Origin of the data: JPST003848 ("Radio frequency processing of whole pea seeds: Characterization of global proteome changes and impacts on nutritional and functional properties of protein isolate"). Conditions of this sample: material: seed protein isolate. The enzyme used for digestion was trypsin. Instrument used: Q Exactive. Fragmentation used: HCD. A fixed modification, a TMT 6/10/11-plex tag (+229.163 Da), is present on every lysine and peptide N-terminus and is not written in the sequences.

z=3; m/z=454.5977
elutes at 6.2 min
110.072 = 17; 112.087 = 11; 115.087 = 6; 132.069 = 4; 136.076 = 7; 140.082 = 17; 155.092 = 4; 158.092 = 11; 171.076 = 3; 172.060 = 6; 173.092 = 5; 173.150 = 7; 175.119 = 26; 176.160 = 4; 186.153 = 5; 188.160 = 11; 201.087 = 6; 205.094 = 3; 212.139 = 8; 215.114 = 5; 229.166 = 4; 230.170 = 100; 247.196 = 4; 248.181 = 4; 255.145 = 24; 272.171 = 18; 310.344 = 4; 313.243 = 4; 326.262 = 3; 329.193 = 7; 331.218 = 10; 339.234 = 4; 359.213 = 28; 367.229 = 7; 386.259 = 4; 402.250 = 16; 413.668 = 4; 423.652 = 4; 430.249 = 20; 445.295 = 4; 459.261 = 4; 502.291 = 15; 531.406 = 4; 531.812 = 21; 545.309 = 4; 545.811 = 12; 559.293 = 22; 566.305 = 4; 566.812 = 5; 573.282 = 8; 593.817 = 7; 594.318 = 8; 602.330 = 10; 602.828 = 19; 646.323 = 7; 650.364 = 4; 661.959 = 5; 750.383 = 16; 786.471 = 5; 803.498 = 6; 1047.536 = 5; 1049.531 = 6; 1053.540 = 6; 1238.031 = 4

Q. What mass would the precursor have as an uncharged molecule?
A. Applying (m/z − 1.00728) × 3 yields 1360.771 Da.

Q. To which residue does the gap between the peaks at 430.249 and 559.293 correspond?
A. The residue matching the gap of 129.044 is glutamate (E), residue mass 129.043.

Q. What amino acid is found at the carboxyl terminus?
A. That is arginine (R).

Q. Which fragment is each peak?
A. y1 = 175.12; y2 = 272.17; y5 = 803.50; y5(2+) = 402.25; y7(2+) = 502.29; b1 = 359.21; b2 = 430.25; b3 = 559.29; b4 = 646.32; b6(2+) = 545.81; y1-NH3 = 158.09; y2-NH3 = 255.15; y5-NH3 = 786.47; a1 = 331.22; imm R-NH3 = 112.09; cleaved tag = 230.17

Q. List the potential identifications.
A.
1. EAESSKPR | very high

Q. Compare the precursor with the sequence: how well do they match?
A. The theoretical value, m/z 454.5978, yields a relative error of -0.3 ppm.

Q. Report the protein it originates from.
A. Coiled-coil domain-containing protein (KIW84_050018, A0A9D5ABG0, Pisum sativum), residues 40 to 47.